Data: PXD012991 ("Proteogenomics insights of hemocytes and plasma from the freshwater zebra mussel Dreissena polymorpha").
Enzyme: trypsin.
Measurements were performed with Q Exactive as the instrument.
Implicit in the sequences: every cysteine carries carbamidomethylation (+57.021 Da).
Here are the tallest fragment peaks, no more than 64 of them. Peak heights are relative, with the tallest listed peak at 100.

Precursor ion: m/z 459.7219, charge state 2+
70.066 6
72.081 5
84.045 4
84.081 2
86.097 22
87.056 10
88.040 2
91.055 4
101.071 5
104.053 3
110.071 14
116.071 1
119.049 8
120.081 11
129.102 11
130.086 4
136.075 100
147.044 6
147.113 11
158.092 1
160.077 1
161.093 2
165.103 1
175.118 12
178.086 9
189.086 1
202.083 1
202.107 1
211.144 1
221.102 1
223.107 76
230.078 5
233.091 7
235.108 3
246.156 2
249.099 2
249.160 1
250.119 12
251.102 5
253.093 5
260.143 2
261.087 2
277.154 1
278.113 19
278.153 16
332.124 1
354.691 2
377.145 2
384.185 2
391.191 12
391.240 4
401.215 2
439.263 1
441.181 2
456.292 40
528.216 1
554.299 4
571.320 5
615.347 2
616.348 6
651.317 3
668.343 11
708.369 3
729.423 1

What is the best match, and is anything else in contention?
SYNYIMK - 0.99

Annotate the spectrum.
| m/z | ion |
|---|---|
| 147.113 | y1 |
| 278.153 | y2 |
| 391.240 | y3 |
| 554.299 | y4 |
| 668.343 | y5 |
| 251.102 | b2 |
| 129.102 | y1-H2O |
| 130.086 | y1-NH3 |
| 260.143 | y2-H2O |
| 651.317 | y5-NH3 |
| 233.091 | b2-H2O |
| 223.107 | a2 |
| 249.160 | internal-YI-CO |
| 250.119 | internal-YN-CO |
| 277.154 | internal-YI |
| 278.113 | internal-YN |
| 84.081 | immonium K-NH3 |
| 86.097 | immonium L/I |
| 87.056 | immonium N |
| 104.053 | immonium M |
| 136.075 | immonium Y |

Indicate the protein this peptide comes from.
Counting factor associated protein D (DPMN_137614, A0A9D4JHU1), residues 406 to 412.

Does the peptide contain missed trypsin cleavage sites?
No.